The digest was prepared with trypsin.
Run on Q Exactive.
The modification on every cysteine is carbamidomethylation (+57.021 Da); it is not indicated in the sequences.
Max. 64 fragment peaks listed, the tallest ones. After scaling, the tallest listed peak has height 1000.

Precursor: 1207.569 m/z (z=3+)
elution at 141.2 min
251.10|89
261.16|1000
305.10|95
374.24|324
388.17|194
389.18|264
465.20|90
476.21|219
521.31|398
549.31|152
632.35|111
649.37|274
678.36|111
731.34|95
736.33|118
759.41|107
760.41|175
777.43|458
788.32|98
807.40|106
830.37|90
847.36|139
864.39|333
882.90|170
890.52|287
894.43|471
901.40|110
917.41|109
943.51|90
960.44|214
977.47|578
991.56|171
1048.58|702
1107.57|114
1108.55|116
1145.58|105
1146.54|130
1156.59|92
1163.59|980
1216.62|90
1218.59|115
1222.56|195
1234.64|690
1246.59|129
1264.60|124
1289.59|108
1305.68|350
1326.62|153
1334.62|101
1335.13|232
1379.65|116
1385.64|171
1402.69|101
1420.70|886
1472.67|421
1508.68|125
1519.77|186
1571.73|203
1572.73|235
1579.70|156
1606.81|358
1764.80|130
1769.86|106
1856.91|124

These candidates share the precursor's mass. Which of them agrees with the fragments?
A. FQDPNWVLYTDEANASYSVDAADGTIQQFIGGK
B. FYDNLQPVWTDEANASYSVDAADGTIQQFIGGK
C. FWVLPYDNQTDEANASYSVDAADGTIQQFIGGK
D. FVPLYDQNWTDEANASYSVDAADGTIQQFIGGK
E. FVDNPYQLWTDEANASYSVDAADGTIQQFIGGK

Candidate E: FVDNPYQLWTDEANASYSVDAADGTIQQFIGGK. Matching b and y ions: 23 for A, 23 for B, 22 for C, 23 for D and 25 for E.

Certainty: 99%
Peaks accounted for: [(261.16, "y3"), (374.24, "y4"), (521.31, "y5"), (649.37, "y6"), (777.43, "y7"), (890.52, "y8"), (991.56, "y9"), (1048.58, "y10"), (1163.59, "y11"), (1234.64, "y12"), (1305.68, "y13"), (1420.70, "y14"), (1519.77, "y15"), (1606.81, "y16"), (1769.86, "y17"), (1856.91, "y18"), (476.21, "b4"), (736.33, "b6"), (864.39, "b7"), (977.47, "b8"), (1264.60, "b10"), (1379.65, "b11"), (1508.68, "b12"), (1579.70, "b13"), (1764.80, "b15"), (632.35, "y6-NH3"), (1145.58, "y11-H2O"), (1216.62, "y12-H2O"), (1402.69, "y14-H2O"), (847.36, "b7-NH3"), (960.44, "b8-NH3"), (1246.59, "b10-H2O"), (251.10, "int SY"), (389.18, "int PYQ"), (465.20, "int YSVD")]